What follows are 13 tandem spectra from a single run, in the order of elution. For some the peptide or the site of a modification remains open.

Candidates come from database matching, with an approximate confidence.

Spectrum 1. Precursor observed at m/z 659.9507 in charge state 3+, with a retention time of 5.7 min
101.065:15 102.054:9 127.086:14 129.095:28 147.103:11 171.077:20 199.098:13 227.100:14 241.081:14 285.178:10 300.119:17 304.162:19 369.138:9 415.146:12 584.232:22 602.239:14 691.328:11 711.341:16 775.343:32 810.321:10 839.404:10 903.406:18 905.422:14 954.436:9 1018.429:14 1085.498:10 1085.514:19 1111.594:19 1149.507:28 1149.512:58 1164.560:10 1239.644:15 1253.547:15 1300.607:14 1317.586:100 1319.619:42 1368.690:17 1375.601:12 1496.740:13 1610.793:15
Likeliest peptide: QEESQPEPM[+15.9949]DVDDDKAK via the M+1 peak
Confidence in the match: 70%
Alternative assignments: QEESQPEP[+15.9949]MDVDDDKAK via the M+1 peak 15%
Too few site-determining ions to place the modification firmly.
Observed mass: 1976.830 Da (M+1 peak)
What each peak is for the first candidate: y2-NH3++ = 101.065; immonium E = 102.054; b2-NH3 = 241.081; b3-H2O = 369.138; b5-H2O = 584.232; b5 = 602.239; y6 = 691.328; b7-H2O = 810.321; y8 = 905.422; y10-CH4SO = 1085.514; y10 = 1149.507; y12 = 1375.601

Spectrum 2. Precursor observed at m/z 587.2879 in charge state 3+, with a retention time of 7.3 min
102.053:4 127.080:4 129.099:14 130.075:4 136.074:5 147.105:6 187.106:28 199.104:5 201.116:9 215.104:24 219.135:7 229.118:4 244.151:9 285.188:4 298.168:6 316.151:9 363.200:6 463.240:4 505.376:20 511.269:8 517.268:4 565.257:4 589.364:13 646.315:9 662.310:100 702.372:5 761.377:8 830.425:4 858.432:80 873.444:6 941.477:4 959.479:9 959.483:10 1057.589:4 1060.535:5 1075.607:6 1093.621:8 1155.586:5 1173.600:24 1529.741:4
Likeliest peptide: VEEAAAEEVKAEEEPK via the M+2 peak
Confidence in the match: 25%
Alternative assignments: none in contention
Observed mass: 1758.842 Da (M+2 peak)
What each peak is: y3++ = 187.106; b2 = 229.118; y5++ = 316.151; y7 = 830.425; y14 = 1529.741

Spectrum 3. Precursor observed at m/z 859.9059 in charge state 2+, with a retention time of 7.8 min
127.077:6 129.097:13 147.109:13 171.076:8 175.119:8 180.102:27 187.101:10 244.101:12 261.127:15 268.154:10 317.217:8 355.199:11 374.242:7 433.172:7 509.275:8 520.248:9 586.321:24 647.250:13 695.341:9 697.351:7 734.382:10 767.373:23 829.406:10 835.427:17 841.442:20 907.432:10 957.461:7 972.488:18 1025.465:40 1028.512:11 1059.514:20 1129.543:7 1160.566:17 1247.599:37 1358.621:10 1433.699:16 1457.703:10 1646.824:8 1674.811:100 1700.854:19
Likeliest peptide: IM[+15.9949]VDNTAQDQPENVK via the M+1 peak
Confidence in the match: 99%
Alternative assignments: none in contention
Matched intensity: 16%
Bonds covered: 7 of 14
Observed mass: 1717.797 Da (M+1 peak)
What each peak is: b2 = 261.127; y5 = 586.321; y6-NH3 = 697.351; y7 = 829.406; y8 = 957.461; y9 = 1028.512; y10 = 1129.543; y12 = 1358.621; y13 = 1457.703

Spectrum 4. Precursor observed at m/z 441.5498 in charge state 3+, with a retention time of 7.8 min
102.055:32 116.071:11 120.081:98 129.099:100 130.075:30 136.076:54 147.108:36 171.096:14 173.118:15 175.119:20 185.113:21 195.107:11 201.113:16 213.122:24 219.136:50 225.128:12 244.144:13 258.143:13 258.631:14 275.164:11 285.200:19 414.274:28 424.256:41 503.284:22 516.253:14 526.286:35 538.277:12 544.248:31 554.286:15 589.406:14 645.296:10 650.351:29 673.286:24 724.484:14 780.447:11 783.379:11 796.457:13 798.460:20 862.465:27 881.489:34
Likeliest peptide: GSRN[+0.9840]GAEFDIQK
Confidence in the match: 60%
Alternative assignments: none in contention
Observed mass: 1321.628 Da
What each peak is: immonium E = 102.055; immonium F = 120.081; y2-NH3 = 258.143; y4 = 503.284; a6 = 516.253; b6 = 544.248; a7 = 645.296; y5 = 650.351; b7 = 673.286

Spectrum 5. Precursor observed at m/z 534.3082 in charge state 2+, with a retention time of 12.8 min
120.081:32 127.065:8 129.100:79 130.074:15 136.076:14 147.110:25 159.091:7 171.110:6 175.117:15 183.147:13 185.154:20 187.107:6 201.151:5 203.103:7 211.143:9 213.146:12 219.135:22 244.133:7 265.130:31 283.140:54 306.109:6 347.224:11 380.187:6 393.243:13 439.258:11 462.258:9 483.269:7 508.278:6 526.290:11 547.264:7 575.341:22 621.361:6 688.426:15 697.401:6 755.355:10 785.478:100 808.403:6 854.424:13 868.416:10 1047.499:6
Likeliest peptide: N[-17.0265]GKPILDSIK
Confidence in the match: 65%
Alternative assignments: none in contention
Observed mass: 1066.602 Da
What each peak is: y1 = 147.110; int PI = 211.143; b3-H2O = 265.130; b3 = 283.140; y7++ = 393.243; int PILD = 439.258; y4 = 462.258; int PILDS = 526.290; y5 = 575.341; y6 = 688.426; y7 = 785.478

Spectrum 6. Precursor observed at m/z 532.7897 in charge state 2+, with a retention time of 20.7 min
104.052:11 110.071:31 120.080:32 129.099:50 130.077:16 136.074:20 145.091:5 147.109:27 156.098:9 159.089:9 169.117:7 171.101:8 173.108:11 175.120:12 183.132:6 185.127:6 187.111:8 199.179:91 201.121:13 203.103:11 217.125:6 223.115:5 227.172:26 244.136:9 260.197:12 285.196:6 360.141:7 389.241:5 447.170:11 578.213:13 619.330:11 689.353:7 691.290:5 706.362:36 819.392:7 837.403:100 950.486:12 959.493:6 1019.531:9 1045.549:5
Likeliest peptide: LLMSTEEIK via the M+1 peak
Confidence in the match: 50%
Alternative assignments: LIMSTEEIK via the M+1 peak 50%
These differ only by I and L, which have the same mass.
Observed mass: 1063.565 Da (M+1 peak)
What each peak is for the first candidate: immonium M = 104.052; a2 = 199.179; y2 = 260.197; int TEE = 360.141; y3 = 389.241; int STEE = 447.170; y5 = 619.330; y6 = 706.362; y7-H2O = 819.392; y7 = 837.403; y8 = 950.486

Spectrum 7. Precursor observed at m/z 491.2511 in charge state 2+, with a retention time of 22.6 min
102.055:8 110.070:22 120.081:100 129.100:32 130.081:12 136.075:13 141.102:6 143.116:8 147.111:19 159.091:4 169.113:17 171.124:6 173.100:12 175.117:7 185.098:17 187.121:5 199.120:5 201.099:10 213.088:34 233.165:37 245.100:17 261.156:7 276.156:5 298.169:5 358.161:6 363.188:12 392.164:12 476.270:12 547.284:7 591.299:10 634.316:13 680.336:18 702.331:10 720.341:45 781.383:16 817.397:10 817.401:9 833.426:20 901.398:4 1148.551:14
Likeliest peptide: FLEDLSEK via the M+1 peak
Confidence in the match: 99%
Alternative assignments: none in contention
Matched intensity: 46%
Bonds covered: 7 of 7
Observed mass: 980.488 Da (M+1 peak)
What each peak is: immonium E = 102.055; immonium F = 120.081; y1 = 147.111; a2 = 233.165; b2 = 261.156; y2 = 276.156; int LED = 358.161; y3 = 363.188; y4 = 476.270; y5 = 591.299; y6-H2O = 702.331; y6 = 720.341; y7 = 833.426

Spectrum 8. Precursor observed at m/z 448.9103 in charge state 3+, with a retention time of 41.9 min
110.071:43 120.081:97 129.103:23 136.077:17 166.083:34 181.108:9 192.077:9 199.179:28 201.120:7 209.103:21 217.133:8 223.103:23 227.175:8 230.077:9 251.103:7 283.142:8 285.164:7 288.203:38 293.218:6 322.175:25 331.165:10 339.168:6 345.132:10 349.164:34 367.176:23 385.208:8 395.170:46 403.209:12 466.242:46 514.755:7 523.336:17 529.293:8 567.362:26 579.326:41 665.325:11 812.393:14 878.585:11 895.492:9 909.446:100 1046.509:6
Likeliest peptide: ILAHPFFDDLR via the M+1 peak
Confidence in the match: 99%
Alternative assignments: none in contention
Matched intensity: 44%
Bonds covered: 6 of 10
Observed mass: 1343.709 Da (M+1 peak)
What each peak is: immonium H = 110.071; immonium F = 120.081; int AH-CO = 181.108; a2 = 199.179; int AH = 209.103; b2 = 227.175; y2 = 288.203; y8-H2O++ = 514.755; y5 = 665.325; y6 = 812.393; y7 = 909.446; y8 = 1046.509

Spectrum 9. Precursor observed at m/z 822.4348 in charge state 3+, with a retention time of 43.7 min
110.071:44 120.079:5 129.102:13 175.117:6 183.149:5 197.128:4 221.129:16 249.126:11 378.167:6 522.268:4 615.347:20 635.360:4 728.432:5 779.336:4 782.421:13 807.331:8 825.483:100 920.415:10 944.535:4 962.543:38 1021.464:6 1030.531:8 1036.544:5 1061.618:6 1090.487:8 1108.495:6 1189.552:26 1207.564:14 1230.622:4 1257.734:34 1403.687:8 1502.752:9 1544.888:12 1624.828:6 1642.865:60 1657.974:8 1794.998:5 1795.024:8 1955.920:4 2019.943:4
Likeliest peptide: TFEYEHLTSVPVVHPIPITER via the M+1 peak
Confidence in the match: 99%
Alternative assignments: none in contention
Matched intensity: 76%
Bonds covered: 14 of 20
Observed mass: 2464.283 Da (M+1 peak)
What each peak is: immonium H = 110.071; immonium F = 120.079; y1 = 175.117; int VP = 197.128; a2 = 221.129; b2 = 249.126; b3 = 378.167; y5 = 615.347; y6 = 728.432; a6 = 779.336; b6 = 807.331; y7 = 825.483; b7 = 920.415; y8-H2O = 944.535; y8 = 962.543; b8 = 1021.464; y9 = 1061.618; b9-H2O = 1090.487; b9 = 1108.495; b10-H2O = 1189.552; b10 = 1207.564; y11 = 1257.734; b12 = 1403.687; b13 = 1502.752; y14 = 1544.888; y15 = 1657.974; y16 = 1795.024

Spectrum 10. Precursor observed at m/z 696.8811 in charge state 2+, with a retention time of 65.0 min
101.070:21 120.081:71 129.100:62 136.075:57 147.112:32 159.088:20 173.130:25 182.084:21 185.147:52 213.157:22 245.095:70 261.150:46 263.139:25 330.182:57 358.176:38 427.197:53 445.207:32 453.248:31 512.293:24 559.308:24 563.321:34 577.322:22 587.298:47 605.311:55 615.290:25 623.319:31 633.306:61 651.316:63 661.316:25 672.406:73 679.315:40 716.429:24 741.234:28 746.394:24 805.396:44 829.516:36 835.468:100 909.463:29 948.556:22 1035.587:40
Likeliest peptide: N[-17.0265]FLSLYGQLLNK
Confidence in the match: 75%
Alternative assignments: none in contention
Observed mass: 1391.748 Da
What each peak is: immonium Q = 101.070; immonium F = 120.081; immonium Y = 136.075; y1 = 147.112; b2 = 245.095; a3 = 330.182; b3 = 358.176; b4-H2O = 427.197; b4 = 445.207; y6 = 672.406; y7 = 835.468; y8 = 948.556; y9 = 1035.587

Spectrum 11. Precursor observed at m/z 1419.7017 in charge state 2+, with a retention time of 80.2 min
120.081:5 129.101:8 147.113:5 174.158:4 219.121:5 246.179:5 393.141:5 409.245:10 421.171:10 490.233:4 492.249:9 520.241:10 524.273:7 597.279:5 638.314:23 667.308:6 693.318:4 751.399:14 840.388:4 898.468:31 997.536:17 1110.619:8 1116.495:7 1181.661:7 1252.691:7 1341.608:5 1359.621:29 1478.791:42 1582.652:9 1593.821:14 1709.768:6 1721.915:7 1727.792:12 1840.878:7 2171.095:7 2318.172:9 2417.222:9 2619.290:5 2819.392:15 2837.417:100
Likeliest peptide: FASDVFSTNFKDPEAAIVFINDYVK via the M+1 peak
Confidence in the match: 99%
Alternative assignments: none in contention
Matched intensity: 91%
Bonds covered: 18 of 24
Observed mass: 2837.389 Da (M+1 peak)
What each peak is: immonium F = 120.081; y1-H2O = 129.101; y1 = 147.113; y2 = 246.179; int NDY = 393.141; y3 = 409.245; b4 = 421.171; int FIND = 490.233; a5 = 492.249; b5 = 520.241; y4 = 524.273; y5 = 638.314; b6 = 667.308; y6 = 751.399; y7 = 898.468; y8 = 997.536; y9 = 1110.619; b10 = 1116.495; y10 = 1181.661; y11 = 1252.691; b12-H2O = 1341.608; b12 = 1359.621; y13 = 1478.791; y14 = 1593.821; b16-H2O = 1709.768; y15 = 1721.915; b16 = 1727.792; b17 = 1840.878; y19 = 2171.095; y20 = 2318.172; y21 = 2417.222; y23 = 2619.290; prec = 2837.417

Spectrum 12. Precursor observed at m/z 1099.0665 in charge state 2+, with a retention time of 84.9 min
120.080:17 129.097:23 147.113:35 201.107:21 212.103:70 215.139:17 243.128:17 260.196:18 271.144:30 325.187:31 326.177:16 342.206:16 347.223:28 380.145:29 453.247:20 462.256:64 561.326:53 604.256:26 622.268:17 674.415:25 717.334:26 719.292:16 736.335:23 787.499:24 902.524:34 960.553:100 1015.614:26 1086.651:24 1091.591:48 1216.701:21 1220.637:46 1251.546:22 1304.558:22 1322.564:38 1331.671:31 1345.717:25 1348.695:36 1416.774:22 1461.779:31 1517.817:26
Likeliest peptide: ELTYDLLQEMPFLNQTIK via the M+1 peak
Confidence in the match: 90%
Alternative assignments: none in contention
Matched intensity: 37%
Bonds covered: 8 of 17
Observed mass: 2196.118 Da (M+1 peak)
What each peak is: immonium F = 120.080; y1 = 147.113; a2 = 215.139; y2 = 260.196; int TYD = 380.145; b5-H2O = 604.256; b5 = 622.268; y8 = 960.553; y9 = 1091.591; y10 = 1220.637; y11-NH3 = 1331.671; y11 = 1348.695; y12 = 1461.779

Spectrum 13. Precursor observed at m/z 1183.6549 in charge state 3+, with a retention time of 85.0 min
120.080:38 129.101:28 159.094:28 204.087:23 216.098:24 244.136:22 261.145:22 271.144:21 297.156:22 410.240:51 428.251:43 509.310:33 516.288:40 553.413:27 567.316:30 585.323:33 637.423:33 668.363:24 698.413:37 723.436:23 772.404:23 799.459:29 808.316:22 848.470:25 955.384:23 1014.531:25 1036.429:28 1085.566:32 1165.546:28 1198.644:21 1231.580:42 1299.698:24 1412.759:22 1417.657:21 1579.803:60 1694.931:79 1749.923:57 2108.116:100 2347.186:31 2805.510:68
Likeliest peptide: VLNTVLTPVTSSLLPSASAPGQLTLAEINNLFHK via the M+3 peak
Confidence in the match: 90%
Alternative assignments: none in contention
Matched intensity: 49%
Bonds covered: 10 of 33
Observed mass: 3547.943 Da (M+3 peak)
What each peak is: immonium F = 120.080; y1-H2O = 129.101; int NT = 216.098; b4-H2O = 410.240; b4 = 428.251; b5-H2O = 509.310; int PVTSSL = 585.323; b7-H2O = 723.436; y6 = 772.404; y8 = 1014.531; y9 = 1085.566; y10 = 1198.644; y11 = 1299.698; y12 = 1412.759; y15 = 1694.931; y20 = 2108.116; y27 = 2805.510

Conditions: Protease used: trypsin.